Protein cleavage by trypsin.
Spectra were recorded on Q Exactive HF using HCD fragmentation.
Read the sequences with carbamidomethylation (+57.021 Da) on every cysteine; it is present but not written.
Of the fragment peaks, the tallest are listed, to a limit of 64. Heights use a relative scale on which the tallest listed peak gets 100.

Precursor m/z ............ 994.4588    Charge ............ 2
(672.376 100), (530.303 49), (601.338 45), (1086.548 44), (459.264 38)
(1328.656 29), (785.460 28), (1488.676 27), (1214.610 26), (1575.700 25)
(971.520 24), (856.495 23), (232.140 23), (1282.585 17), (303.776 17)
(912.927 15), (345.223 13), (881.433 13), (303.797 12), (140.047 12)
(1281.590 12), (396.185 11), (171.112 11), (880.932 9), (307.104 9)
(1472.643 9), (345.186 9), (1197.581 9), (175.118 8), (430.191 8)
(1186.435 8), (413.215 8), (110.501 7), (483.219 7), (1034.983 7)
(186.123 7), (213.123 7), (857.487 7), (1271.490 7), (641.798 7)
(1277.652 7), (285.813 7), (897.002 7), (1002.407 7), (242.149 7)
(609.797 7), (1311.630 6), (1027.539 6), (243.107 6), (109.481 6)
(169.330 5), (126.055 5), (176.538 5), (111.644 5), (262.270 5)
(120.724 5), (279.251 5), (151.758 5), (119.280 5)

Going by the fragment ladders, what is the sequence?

The neutral mass calculated from the precursor m/z 994.4588 and charge 2+ is 1986.903 Da.

y series (read from the C-terminus; start 19.018, water plus a proton):
y1 175.118: +156.100 = R
y2 232.140: +57.022 = G
y3 345.223: +113.083 = L/I
y4 459.264: +114.041 = N
y5 530.303: +71.039 = A
y6 601.338: +71.035 = A
y7 672.376: +71.038 = A
y8 785.460: +113.084 = L/I
y9 856.495: +71.035 = A
y10 971.520: +115.025 = D
y11 1086.548: +115.028 = D
y12 1214.610: +128.062 = Q
y13 1328.656: +114.046 = N
y14 1488.676: +160.020 = C(+57.02)
y15 1575.700: +87.024 = S
Spacing between the final y ion and MH+: 412.21 = a gap of unknown composition

b ladder as read from the N-terminus, with a proton (1.007) as the base:
b2 171.112: +170.105 = a gap that could be A + V, or G + L/I
b3 242.149: +71.037 = A
b5 413.215: +171.066 = a gap that could be G + N

Sequence with mass gaps: <gap 170.105>A<gap 171.066>SCNQDDALAAANLGR. L stands for leucine or isoleucine, which have the same mass.

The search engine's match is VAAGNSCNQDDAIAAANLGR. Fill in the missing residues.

The gap of 170.105 is VA, calculated 170.106.
The gap of 171.066 is GN, calculated 171.064.
The peptide's calculated mass is 1986.918 Da.

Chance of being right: 99%
Peaks accounted for: 171.112 b2, 175.118 y1, 232.140 y2, 242.149 b3, 243.107 internal NQ, 345.223 y3, 396.185 b5-NH3, 413.215 b5, 459.264 y4, 483.219 b6-NH3, 530.303 y5, 601.338 y6, 672.376 y7, 785.460 y8, 856.495 y9, 971.520 y10, 1086.548 y11, 1186.435 b12-NH3, 1197.581 y12-NH3, 1214.610 y12, 1311.630 y13-NH3, 1328.656 y13, 1488.676 y14, 1575.700 y15